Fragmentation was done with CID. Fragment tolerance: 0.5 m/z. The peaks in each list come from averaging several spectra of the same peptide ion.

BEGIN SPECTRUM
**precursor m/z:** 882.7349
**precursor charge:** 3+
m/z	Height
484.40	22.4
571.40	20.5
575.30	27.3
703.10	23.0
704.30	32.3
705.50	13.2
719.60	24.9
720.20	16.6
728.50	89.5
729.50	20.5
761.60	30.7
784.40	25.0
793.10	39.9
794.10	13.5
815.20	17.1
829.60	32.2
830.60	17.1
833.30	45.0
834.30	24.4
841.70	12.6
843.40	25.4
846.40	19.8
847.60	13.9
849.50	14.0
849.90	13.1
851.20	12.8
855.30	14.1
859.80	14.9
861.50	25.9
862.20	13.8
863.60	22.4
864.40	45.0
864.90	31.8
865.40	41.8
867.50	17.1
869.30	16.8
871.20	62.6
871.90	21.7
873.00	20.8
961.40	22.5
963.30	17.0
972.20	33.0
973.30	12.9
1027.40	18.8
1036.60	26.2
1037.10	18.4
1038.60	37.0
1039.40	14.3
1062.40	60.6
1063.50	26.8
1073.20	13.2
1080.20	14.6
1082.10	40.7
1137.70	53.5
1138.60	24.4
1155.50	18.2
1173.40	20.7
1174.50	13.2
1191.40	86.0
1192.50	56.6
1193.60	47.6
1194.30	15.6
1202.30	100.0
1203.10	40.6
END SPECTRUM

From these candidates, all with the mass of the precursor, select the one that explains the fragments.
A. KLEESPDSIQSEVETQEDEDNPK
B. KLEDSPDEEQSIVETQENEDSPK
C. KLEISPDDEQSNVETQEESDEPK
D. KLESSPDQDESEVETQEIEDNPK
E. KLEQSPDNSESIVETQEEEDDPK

Option C, KLEISPDDEQSNVETQEESDEPK. Ion matches (b and y): 4 for A, 7 for B, 23 for C, 5 for D and 6 for E.

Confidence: 0.99
Peaks accounted for: b4 484.40; b5 571.40; y5 575.30; y12^2 703.10; y6 704.30; b13^2 728.50; b14^2 793.10; y7 833.30; y7 13C 834.30; b15^2 843.40; y8 961.40; b17^2 972.20; b9 or b18-18^2 1027.40; b18^2 1036.60; y18^2 1038.60; y9 1062.40; y9 13C 1063.50; b19^2 1080.20; y19^2 1082.10; b20^2 1137.70; b10 1155.50; y10-18 1173.40; y10-18 13C 1174.50; y10 1191.40; y10 13C 1192.50; b21^2 1202.30